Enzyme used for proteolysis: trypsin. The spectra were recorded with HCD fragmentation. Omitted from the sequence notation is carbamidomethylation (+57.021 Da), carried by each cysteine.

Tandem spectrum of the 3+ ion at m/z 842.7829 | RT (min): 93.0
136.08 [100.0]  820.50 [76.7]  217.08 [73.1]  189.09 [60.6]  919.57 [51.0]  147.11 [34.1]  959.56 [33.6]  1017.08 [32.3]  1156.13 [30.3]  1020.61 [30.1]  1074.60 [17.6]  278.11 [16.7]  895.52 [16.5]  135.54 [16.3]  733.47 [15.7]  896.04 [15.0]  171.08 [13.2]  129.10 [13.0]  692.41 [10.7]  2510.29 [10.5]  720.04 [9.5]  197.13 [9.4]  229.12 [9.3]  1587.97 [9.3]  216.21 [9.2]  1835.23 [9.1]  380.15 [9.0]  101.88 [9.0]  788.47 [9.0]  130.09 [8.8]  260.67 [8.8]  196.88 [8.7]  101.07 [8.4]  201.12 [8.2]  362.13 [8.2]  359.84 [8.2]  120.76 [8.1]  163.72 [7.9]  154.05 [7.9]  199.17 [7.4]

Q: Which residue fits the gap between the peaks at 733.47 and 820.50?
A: gap=87.03; residue=serine (S); residue mass=87.03

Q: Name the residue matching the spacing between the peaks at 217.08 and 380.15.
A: gap=163.07; residue=tyrosine (Y); residue mass=163.06

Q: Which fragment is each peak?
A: 147.11: y(1), 733.47: y(6), 820.50: y(7), 919.57: y(8), 1020.61: y(9), 788.47: y(14)^2, 959.56: y(17)^2, 1017.08: y(18)^2, 217.08: b(2), 380.15: b(3), 129.10: y(1)-H2O, 130.09: y(1)-NH3, 362.13: b(3)-H2O, 189.09: a(2), 201.12: internal TV, 278.11: internal YN, 101.07: imm(Q), 136.08: imm(Y)

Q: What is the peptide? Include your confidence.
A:
1) SEYNDQLTRATNLTVSAVRFLK (99%)